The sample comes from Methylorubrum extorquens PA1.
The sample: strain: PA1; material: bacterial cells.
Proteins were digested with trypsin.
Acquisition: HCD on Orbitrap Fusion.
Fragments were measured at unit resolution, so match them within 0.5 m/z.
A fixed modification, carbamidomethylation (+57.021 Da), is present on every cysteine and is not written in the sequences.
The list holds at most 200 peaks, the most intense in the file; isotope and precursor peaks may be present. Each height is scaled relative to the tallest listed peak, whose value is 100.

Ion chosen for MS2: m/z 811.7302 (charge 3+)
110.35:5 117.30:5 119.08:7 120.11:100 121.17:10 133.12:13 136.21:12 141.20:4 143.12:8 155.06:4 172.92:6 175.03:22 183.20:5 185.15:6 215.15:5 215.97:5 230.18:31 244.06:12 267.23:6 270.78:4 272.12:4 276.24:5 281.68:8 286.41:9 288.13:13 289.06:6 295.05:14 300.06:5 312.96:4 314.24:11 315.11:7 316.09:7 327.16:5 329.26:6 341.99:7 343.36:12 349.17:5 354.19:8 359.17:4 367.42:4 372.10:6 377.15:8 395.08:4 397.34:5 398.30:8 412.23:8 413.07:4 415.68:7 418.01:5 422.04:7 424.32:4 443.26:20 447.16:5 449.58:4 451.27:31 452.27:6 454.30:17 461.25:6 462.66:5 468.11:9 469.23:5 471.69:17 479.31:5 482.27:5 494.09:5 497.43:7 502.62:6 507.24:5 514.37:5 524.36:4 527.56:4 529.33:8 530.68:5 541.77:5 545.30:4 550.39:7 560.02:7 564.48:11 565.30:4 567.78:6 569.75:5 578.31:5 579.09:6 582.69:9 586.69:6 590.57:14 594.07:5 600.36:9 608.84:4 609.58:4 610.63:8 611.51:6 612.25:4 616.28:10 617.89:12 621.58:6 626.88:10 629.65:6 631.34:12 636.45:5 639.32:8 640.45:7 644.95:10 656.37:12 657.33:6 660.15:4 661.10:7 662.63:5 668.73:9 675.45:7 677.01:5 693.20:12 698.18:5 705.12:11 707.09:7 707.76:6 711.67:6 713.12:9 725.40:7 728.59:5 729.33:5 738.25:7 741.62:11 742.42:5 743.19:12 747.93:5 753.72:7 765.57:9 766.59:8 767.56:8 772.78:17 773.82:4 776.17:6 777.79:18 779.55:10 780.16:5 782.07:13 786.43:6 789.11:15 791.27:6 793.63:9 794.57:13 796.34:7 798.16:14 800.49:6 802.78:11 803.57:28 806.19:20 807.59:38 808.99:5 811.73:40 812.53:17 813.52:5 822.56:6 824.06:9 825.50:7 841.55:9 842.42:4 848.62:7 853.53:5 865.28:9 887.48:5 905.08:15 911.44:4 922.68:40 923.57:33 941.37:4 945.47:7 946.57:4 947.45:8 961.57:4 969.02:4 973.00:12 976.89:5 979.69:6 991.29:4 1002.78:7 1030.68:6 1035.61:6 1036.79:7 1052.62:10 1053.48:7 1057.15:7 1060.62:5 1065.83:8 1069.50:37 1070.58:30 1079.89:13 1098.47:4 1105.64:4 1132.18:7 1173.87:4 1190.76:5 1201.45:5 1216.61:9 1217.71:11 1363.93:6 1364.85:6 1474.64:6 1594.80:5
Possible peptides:
#1 VDAGADQAITQFFFDNEIYLR: 0.99
Formula: C111H161N27O35
Calculated mass: 2432.1648 Da
Mass error: +1.6 ppm
Matched intensity: 22%
Cleavages seen: 14 of 20
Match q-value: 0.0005
From protein: Methylenetetrahydrofolate reductase (Mchl_1881, B7KV73)
Location: 174-194
Organism: Methylorubrum extorquens
Precursor neutral mass: 2432.169 Da
Fragment annotation: {"120.11": "immonium F", "136.21": "immonium Y", "175.03": "y1", "215.15": "b2", "288.13": "y2", "343.36": "b4", "451.27": "y3", "452.27": "y3 iso1", "471.69": "b10^2+", "529.33": "b6", "564.48": "y4", "565.30": "y4 iso1", "639.32": "b7-H2O", "693.20": "y5", "807.59": "y6", "841.55": "b9", "842.42": "b9 iso1", "922.68": "y7", "1069.50": "y8", "1216.61": "y9", "1217.71": "b12"}